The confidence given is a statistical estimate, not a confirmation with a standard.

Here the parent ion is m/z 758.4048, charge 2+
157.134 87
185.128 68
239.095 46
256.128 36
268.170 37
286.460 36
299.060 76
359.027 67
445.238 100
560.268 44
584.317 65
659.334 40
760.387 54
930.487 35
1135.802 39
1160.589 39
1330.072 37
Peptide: AITATQK(+42.01)TVDGPSGK
Match confidence: 0.90
Lower-ranked matches: none
Cleavages seen: 6 of 14
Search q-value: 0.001
Precursor neutral mass: 1514.795 Da
Peptide ends: one end was not made by the enzyme
Assignments:
157.134 87 a2
185.128 68 b2
239.095 46 ?
256.128 36 ?
268.170 37 ?
286.460 36 ?
299.060 76 ?
359.027 67 ?
445.238 100 y5
560.268 44 y6
584.317 65 ?
659.334 40 y7
760.387 54 y8
930.487 35 y9
1135.802 39 ?
1160.589 39 ?
1330.072 37 ?

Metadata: Sample origin: Mus musculus. Conditions of this sample: strain: 3T3-L1; material: differentiating adipocyte cells; extract: acetyl-lysine peptide immunoaffinity enrichment. The protease here was trypsin. Instrument = Q Exactive HF.